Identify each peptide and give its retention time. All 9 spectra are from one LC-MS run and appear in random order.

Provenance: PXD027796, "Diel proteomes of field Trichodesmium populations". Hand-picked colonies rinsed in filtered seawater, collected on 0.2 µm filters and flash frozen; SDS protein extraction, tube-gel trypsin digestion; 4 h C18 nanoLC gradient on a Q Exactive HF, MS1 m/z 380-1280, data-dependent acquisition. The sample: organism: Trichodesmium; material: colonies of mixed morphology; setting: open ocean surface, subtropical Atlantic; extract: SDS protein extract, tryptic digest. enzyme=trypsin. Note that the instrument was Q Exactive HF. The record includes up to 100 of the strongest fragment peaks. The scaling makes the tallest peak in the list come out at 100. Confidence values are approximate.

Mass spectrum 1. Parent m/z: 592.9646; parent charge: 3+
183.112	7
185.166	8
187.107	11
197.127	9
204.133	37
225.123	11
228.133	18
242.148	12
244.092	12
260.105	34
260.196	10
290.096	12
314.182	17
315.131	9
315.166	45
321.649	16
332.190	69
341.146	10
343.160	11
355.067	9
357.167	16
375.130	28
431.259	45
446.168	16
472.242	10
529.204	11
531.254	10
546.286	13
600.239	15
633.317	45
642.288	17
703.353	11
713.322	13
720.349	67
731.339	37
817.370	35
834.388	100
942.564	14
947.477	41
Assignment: MQDAITAVINSSDVQGK
Reliability: 0.99
Alternatives: none
Ions assigned: {"187.107": "y2-NH3", "204.133": "y2", "228.133": "int(IN)", "244.092": "int(QD)", "260.105": "b2", "290.096": "int(SSD)", "314.182": "y3-H2O", "315.131": "int(QDA)", "315.166": "y3-NH3", "332.190": "y3", "343.160": "int(DVQ)", "375.130": "b3", "431.259": "y4", "446.168": "b4", "546.286": "y5", "633.317": "y6", "642.288": "b6-H2O", "713.322": "b7-H2O", "720.349": "y7", "731.339": "b7", "817.370": "y8-NH3", "834.388": "y8", "947.477": "y9"}
Elution time: 142.8 minutes

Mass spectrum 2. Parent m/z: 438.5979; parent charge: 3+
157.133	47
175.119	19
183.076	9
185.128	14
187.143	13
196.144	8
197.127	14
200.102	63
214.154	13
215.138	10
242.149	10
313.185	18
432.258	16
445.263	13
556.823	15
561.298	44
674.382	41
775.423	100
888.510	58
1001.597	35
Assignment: LAQLLTIEKER
Reliability: 0.99
Alternatives: none
Ions assigned: {"157.133": "a2", "175.119": "y1", "185.128": "b2", "187.143": "int(LT-CO)", "197.127": "int(LT-H2O)", "200.102": "int(AQ)", "214.154": "int(QL-CO)", "215.138": "int(LT)", "242.149": "int(QL)", "313.185": "b3", "432.258": "y3", "556.823": "y9-NH3++", "561.298": "y4", "674.382": "y5", "775.423": "y6", "888.510": "y7", "1001.597": "y8"}
Elution time: 109.6 minutes

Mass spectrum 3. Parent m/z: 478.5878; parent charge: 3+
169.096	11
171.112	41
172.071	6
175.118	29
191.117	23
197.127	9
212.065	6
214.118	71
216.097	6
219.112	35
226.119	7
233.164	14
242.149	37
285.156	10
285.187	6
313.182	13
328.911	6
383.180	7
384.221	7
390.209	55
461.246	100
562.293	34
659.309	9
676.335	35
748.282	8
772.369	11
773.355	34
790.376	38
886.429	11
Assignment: AAAVAFINNTASQR
Reliability: 0.99
Alternatives: none
Ions assigned: {"171.112": "int(AV)", "175.118": "y1", "191.117": "int(AF-CO)", "214.118": "b3", "216.097": "int(NT)", "219.112": "int(AF)", "242.149": "int(AAV)", "313.182": "b4", "384.221": "b5", "390.209": "y3", "461.246": "y4", "562.293": "y5", "659.309": "y6-NH3", "676.335": "y6", "772.369": "y7-H2O", "773.355": "y7-NH3", "790.376": "y7", "886.429": "y8-NH3"}
Elution time: 100.5 minutes

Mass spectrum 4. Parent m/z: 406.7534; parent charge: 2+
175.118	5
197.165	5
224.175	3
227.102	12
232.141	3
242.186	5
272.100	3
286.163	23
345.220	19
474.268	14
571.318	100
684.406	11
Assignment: KLPEIGR
Reliability: 0.99
Alternatives: none
Ions assigned: {"175.118": "y1", "224.175": "b2-H2O", "227.102": "int(PE)", "232.141": "y2", "242.186": "b2", "286.163": "y5++", "345.220": "y3", "474.268": "y4", "571.318": "y5", "684.406": "y6"}
Elution time: 59.0 minutes

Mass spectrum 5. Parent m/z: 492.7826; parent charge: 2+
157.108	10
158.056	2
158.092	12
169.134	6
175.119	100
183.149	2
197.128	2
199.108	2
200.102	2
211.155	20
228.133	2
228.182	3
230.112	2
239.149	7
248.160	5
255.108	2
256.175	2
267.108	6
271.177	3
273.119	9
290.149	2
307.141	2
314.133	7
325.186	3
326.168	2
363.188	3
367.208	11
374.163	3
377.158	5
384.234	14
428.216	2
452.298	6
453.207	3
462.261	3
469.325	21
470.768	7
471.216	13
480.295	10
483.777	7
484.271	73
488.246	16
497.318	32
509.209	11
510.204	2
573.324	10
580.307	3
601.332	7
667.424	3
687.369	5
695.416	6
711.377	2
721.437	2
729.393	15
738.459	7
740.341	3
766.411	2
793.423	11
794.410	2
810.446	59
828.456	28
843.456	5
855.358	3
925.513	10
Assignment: RVQLPTDR
Reliability: 0.99
Alternatives: none
Ions assigned: {"157.108": "y1-H2O", "158.092": "y1-NH3", "175.119": "y1", "199.108": "int(PT)", "228.133": "int(VQ)", "228.182": "a2", "239.149": "b2-NH3", "256.175": "b2", "273.119": "y2-NH3", "290.149": "y2", "314.133": "int(PTD)", "367.208": "b3-NH3", "374.163": "y3-NH3", "384.234": "b3", "469.325": "a4", "471.216": "y4-NH3", "480.295": "b4-NH3", "483.777": "precursor-H2O++", "484.271": "precursor-NH3++", "488.246": "y4", "497.318": "b4", "601.332": "y5", "667.424": "a6", "695.416": "b6", "711.377": "y6-H2O", "729.393": "y6", "793.423": "b7-NH3", "810.446": "b7", "828.456": "y7"}
Elution time: 51.4 minutes

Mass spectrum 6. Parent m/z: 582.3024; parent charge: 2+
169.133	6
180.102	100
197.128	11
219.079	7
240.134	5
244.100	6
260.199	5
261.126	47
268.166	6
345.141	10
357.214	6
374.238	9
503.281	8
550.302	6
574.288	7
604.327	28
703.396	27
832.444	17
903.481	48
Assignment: IM[+15.9949]AEVTENLK
Reliability: 0.99
Alternatives: none
Ions assigned: {"197.128": "b2-CH4SO", "219.079": "int(M[+15.9949]A)", "260.199": "y2", "261.126": "b2", "268.166": "b3-CH4SO", "345.141": "int(TEN)", "357.214": "y3-NH3", "374.238": "y3", "503.281": "y4", "550.302": "precursor-CH4SO++", "604.327": "y5", "703.396": "y6", "832.444": "y7", "903.481": "y8"}
Elution time: 76.6 minutes

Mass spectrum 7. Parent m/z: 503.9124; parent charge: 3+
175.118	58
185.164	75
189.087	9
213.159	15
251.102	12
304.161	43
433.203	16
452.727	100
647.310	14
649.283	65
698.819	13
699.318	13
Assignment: LVDYDTRVDEER
Reliability: 0.99
Alternatives: none
Ions assigned: {"175.118": "y1", "185.164": "a2", "213.159": "b2", "304.161": "y2", "433.203": "y3", "452.727": "y7++", "649.283": "y10++", "698.819": "y11++", "699.318": "y11++ 13C"}
Elution time: 72.7 minutes

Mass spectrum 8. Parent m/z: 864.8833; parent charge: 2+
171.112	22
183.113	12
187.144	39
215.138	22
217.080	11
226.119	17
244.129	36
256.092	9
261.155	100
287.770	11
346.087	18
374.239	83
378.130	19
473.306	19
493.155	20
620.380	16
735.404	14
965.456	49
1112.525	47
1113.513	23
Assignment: LGTDDDFDDDFVLNK
Reliability: 0.99
Alternatives: none
Ions assigned: {"171.112": "b2", "217.080": "int(TD)", "244.129": "y2-NH3", "261.155": "y2", "346.087": "int(DDD)", "374.239": "y3", "378.130": "int(DDF)", "473.306": "y4", "493.155": "int(DDDF)", "620.380": "y5", "735.404": "y6", "965.456": "y8", "1112.525": "y9"}
Elution time: 153.8 minutes

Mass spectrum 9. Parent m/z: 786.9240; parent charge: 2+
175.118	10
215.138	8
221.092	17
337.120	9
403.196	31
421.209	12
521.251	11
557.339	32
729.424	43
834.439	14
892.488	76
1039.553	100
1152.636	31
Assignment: YGVTIFYTAPTAIR
Reliability: 0.99
Alternatives: none
Ions assigned: {"175.118": "y1", "215.138": "int(TI)", "221.092": "b2", "403.196": "b4-H2O", "421.209": "b4", "557.339": "y5", "729.424": "y7", "892.488": "y8", "1039.553": "y9", "1152.636": "y10"}
Elution time: 165.8 minutes